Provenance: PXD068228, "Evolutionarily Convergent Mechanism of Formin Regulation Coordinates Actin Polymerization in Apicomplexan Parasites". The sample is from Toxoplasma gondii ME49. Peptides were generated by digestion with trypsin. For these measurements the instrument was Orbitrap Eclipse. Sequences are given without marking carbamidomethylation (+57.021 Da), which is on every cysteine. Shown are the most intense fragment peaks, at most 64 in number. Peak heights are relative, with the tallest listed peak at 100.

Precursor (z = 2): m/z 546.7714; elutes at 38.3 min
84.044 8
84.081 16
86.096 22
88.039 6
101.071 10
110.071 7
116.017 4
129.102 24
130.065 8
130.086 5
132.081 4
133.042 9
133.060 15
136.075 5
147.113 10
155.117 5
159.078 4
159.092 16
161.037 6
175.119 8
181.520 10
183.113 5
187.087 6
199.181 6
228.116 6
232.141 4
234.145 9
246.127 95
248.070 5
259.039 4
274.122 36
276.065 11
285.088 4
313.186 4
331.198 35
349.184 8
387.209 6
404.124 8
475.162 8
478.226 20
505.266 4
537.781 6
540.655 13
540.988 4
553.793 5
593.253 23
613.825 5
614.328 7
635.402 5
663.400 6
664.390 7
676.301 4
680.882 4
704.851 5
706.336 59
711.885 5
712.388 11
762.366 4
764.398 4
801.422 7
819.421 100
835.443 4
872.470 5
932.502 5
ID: CIILDESSR
Confidence in the match: very high, 99%
Mods: only the fixed ones | Molecular formula: C44H77N13O17S | Theoretical neutral mass: 1091.5281 Da | Error: +0.1 ppm | Backbone bonds with an ion: 7 of 8 | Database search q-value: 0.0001 | From protein: Pyruvate dehydrogenase complex subunit PD-HE1Beta (PDHE1B, S8EYR0) | Residues: 393-401 | Precursor neutral mass: 1091.528 Da | Order not shown by the fragments: none
What each peak is:
84.044 8 E-H2O immonium
84.081 16 n/a
86.096 22 L/I immonium
88.039 6 D immonium
101.071 10 n/a
110.071 7 n/a
116.017 4 n/a
129.102 24 n/a
130.065 8 n/a
130.086 5 n/a
132.081 4 n/a
133.042 9 a1
133.060 15 n/a
136.075 5 n/a
147.113 10 n/a
155.117 5 n/a
159.078 4 n/a
159.092 16 n/a
161.037 6 n/a
175.119 8 y1
181.520 10 n/a
183.113 5 n/a
187.087 6 n/a
199.181 6 n/a
228.116 6 n/a
232.141 4 n/a
234.145 9 n/a
246.127 95 a2
248.070 5 n/a
259.039 4 n/a
274.122 36 b2
276.065 11 n/a
285.088 4 n/a
313.186 4 n/a
331.198 35 n/a
349.184 8 y3
387.209 6 b3
404.124 8 n/a
475.162 8 n/a
478.226 20 y4
505.266 4 n/a
537.781 6 n/a
540.655 13 n/a
540.988 4 n/a
553.793 5 n/a
593.253 23 y5
613.825 5 n/a
614.328 7 n/a
635.402 5 n/a
663.400 6 n/a
664.390 7 n/a
676.301 4 n/a
680.882 4 n/a
704.851 5 n/a
706.336 59 y6
711.885 5 n/a
712.388 11 n/a
762.366 4 n/a
764.398 4 n/a
801.422 7 n/a
819.421 100 y7
835.443 4 n/a
872.470 5 n/a
932.502 5 y8